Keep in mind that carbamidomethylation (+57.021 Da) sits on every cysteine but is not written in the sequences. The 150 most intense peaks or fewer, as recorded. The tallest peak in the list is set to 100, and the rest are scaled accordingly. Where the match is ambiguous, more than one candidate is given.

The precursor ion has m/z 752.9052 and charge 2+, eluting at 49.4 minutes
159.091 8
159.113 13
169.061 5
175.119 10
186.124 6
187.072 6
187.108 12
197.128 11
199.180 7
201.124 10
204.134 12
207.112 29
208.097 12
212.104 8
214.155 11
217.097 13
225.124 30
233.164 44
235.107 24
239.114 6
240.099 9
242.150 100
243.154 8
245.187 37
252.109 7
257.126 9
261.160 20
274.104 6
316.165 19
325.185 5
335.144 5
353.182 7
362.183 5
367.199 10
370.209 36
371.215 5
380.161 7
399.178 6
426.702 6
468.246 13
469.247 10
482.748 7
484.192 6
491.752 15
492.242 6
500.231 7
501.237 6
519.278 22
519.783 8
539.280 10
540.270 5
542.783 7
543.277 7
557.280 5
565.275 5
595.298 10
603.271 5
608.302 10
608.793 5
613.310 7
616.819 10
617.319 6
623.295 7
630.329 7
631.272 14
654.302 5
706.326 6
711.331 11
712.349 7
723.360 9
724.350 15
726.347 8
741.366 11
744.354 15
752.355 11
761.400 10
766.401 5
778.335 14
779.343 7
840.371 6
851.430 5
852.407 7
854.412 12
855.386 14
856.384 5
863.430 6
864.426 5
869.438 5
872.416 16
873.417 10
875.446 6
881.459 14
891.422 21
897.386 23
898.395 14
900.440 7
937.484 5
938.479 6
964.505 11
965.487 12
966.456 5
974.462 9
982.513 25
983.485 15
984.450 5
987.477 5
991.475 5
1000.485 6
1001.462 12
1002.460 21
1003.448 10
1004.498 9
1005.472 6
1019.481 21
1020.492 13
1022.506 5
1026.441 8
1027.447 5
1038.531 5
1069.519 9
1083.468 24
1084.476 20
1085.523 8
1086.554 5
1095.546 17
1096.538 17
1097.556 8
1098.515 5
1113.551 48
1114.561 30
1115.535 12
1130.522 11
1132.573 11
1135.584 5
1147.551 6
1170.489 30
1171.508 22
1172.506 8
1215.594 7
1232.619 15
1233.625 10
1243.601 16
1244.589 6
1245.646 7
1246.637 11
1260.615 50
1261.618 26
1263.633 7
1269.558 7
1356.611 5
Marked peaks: y2 +IL at 245.187, y6 at 761.400, y7 +N at 875.446, y8 +F at 1022.506, y9 +L at 1135.584, y10 +Q at 1263.633, b2 +LQ at 242.150, b3 +Q at 370.209, b7 at 881.459, b8 +T at 982.513, b8++ at 491.752, b9 +M at 1113.551, b9++ at 557.280, b10 +F at 1260.615, y8-H2O at 1004.498, y8-NH3 at 1005.472, y10-H2O at 1245.646, y10-NH3 at 1246.637, b2-NH3 at 225.124, b3-NH3 at 353.182, b8-H2O at 964.505, b8-NH3 at 965.487, b8-H2O++ at 482.748, b9-H2O at 1095.546, b10-NH3 at 1243.601, a2 at 214.155, a10 at 1232.619, internal TMF at 380.161, internal FNH at 399.178, b2 13C at 243.154, b3 13C at 371.215, b9 13C at 1114.561, a10 13C at 1233.625, b10 13C at 1261.618
Likeliest peptide: LQQLFNHTMFIL
Match probability: 99%
Chemical formula: C71H109N17O17S
Share of listed intensity explained: 34%
Bond coverage: 9 of 11
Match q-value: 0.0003
Observed mass: 1503.796 Da
Order taken from the database: L1-Q2

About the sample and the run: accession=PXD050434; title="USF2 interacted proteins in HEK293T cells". The sample analysed here came from Homo sapiens. Recorded for this sample: strain: HEK293T; material: cells; genotype: overexpression of GFP-USF2; treatment: GFP-Trap pull-down (bait GFP-USF2); extract: GFP-Trap eluate. Cleavage enzyme: trypsin. For these measurements the instrument was Orbitrap Exploris 240 and fragmentation was done by HCD.